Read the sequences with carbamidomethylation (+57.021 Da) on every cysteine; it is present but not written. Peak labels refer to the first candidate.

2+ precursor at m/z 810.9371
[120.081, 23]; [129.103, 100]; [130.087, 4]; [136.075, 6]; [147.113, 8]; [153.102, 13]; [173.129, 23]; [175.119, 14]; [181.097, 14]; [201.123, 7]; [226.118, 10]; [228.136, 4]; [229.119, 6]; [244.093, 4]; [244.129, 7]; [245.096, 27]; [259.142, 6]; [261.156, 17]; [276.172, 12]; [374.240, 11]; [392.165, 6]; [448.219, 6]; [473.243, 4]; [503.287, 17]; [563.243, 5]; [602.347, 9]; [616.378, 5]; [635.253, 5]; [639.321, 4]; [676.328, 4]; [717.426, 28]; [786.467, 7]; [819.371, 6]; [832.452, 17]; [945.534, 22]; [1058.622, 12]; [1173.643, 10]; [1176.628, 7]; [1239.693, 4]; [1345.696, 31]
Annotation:
175.119	y1
503.287	y4
616.378	y5
717.426	y6
832.452	y7
945.534	y8
1058.622	y9
1173.643	y10
276.172	b2
448.219	b4
563.243	b5
676.328	b6
1345.696	b12
259.142	b2-NH3
228.136	IN internal
229.119	DI internal
120.081	imm. F
Match: FKGDDILDTINLTR [98%]
Elemental formula: C71H117N19O24
Theoretical neutral mass: 1619.8519 Da
Bonds covered: 10 of 13
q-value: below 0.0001
Protein's organism: Proteus mirabilis
Likely also present: TVPM[+15.9949]FNEALVELNK, 2+, precursor 810.91. Ions: y1 147.113, b2 201.123, y2 261.156, y3 374.240, y5 602.347, y7 786.467, y10 1176.628

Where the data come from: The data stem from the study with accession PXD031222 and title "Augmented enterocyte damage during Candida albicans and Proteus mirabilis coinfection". Organisms in this study: Candida albicans and Proteus mirabilis HI4320. Digestion: trypsin. The data come from Q Exactive HF.